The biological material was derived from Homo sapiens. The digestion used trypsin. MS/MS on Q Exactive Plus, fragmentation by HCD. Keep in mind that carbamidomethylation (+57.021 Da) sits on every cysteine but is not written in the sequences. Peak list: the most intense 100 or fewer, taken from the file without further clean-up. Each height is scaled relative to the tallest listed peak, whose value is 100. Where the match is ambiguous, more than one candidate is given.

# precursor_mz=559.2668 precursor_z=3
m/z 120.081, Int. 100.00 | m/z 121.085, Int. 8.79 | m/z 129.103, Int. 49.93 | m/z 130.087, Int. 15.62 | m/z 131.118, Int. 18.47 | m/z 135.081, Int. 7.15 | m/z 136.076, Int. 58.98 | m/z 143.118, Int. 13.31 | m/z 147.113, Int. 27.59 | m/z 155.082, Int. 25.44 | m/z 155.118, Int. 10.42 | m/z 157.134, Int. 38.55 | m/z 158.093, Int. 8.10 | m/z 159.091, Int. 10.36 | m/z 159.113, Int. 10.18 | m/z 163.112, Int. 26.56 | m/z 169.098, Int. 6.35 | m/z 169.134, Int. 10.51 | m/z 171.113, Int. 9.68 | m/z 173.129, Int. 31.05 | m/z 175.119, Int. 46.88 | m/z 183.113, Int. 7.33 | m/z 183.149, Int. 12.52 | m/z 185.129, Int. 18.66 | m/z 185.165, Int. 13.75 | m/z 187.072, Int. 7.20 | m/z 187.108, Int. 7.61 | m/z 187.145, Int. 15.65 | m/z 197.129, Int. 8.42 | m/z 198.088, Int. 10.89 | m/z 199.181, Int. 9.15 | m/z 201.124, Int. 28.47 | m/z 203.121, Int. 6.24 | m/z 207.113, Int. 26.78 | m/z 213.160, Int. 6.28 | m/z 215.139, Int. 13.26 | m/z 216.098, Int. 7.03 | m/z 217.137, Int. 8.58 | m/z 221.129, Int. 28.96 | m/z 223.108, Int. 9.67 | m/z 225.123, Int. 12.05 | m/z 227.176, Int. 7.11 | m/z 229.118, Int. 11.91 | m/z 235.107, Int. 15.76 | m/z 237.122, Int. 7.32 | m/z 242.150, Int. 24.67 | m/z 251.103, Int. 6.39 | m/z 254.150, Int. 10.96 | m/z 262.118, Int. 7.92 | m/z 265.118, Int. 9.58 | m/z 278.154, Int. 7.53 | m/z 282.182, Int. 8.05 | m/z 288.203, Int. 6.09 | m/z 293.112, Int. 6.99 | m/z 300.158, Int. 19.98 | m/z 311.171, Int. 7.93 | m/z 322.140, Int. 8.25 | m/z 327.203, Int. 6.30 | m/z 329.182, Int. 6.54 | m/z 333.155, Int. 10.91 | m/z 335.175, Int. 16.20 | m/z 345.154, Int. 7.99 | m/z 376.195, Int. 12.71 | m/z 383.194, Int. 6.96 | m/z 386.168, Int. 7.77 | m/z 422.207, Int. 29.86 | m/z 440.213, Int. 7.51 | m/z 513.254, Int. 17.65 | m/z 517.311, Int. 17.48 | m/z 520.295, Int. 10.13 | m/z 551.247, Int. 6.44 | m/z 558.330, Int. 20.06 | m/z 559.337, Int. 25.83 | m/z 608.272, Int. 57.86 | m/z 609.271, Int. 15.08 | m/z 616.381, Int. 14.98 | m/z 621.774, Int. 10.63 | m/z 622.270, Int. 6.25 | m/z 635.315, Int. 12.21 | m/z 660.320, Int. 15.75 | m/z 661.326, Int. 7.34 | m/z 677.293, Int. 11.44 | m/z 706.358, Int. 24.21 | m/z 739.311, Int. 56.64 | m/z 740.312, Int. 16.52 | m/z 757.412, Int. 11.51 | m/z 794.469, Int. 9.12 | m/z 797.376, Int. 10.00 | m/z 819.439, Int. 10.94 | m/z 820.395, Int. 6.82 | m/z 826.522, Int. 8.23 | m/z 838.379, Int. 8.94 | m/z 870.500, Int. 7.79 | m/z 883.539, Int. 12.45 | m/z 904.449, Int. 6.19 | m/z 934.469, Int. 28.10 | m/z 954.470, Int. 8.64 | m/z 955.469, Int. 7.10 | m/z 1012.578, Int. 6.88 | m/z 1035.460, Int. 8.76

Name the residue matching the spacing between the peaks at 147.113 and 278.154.
The step is 131.041; methionine (M) has residue mass 131.040 and matches it.

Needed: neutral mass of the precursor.
Mass (neutral) 1674.779 Da, computed as (m/z − 1.00728) × 3.

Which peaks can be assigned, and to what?
147.113 y1, 278.154 y2, 335.175 y3, 422.207 y4, 551.247 y5, 608.272 y6, 739.311 y7, 838.379 y8, 242.150 b2, 329.182 b3, 129.103 y1-H2O, 130.087 y1-NH3, 1035.460 y11-H2O, 225.123 b2-NH3, 311.171 b3-H2O, 820.395 b8-H2O, 198.088 internal GGT-H2O, 216.098 internal GGT, 262.118 internal FGG, 120.081 imm F, 121.085 imm F iso1, 609.271 y6 iso1, 740.312 y7 iso1

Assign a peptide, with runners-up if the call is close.
LQSFFGGTVMGESGMK (0.99)

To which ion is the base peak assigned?
m/z 120.081 corresponds to imm F, i.e. the immonium ion of phenylalanine.

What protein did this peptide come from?
Integrin alpha-3 (ITGA3, P26006), residues 771 to 786.